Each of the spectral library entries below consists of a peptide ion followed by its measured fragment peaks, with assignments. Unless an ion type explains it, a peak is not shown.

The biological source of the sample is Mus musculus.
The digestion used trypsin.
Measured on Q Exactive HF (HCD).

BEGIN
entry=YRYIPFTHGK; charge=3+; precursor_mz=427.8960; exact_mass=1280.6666
peak_mz	Relative intensity	Ion
110.0717	49	Imm-H
120.0809	49	Imm-F
129.1024	85	y1-H2O
130.0864	48	y1-NH3
136.0757	79	Imm-Y
147.1129	53	y1
195.0885	19	HG internal
204.1339	23	y2
239.1140	29	TH internal
303.1449	37	b2-NH3
320.1717	68	b2
341.1933	45	y3
343.6840	31	y6(2+)
442.2407	42	y4
455.2406	33	a3
483.2343	100	b3
568.3250	52	a4
589.3080	42	y5
596.3191	90	b4
686.3627	63	y6
END
Confidence: confident, 99%

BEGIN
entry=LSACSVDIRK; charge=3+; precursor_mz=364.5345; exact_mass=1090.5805
peak_mz	Relative intensity	Ion
129.1025	76	y1-H2O
130.0864	36	y1-NH3
147.1129	62	y1
173.1287	42	a2
201.1235	24	b2
244.1665	22	a3
262.0862	21	SAC internal
359.2175	33	y6(2+)
410.7189	30	y7(2+)
416.2986	100	y3
446.2405	18	y8(2+)
489.7558	17	y9(2+)
531.3250	74	y4
630.3953	26	y5
717.4257	56	y6
820.4337	79	y7
END
Confidence: confident, 99%

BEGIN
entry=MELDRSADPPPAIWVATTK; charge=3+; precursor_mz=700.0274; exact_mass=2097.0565
peak_mz	Relative intensity	Ion
104.0533	17	Imm-M
116.0710	13	y2-NH3(2+)
129.1025	12	y1-H2O
130.0864	7	y1-NH3
147.1129	15	y1
233.0958	14	a2
248.1606	7	y2
261.0909	16	b2
349.2090	7	y3
420.2462	13	y4
459.7020	13	b8(2+)
493.7883	11	y9(2+)
508.2293	12	b9(2+)
519.3152	11	y5
542.3141	40	y10(2+)
556.7551	23	b10(2+)
590.8407	27	y11(2+)
705.3933	22	y6
803.3771	9	b7
818.4750	11	y7
889.5150	10	y8
900.3862	18	b8-H2O
918.3980	100	b8
986.5670	59	y9
1015.4471	25	b9
1083.6174	21	y10
1180.6669	16	y11
END
Confidence: confident, 99%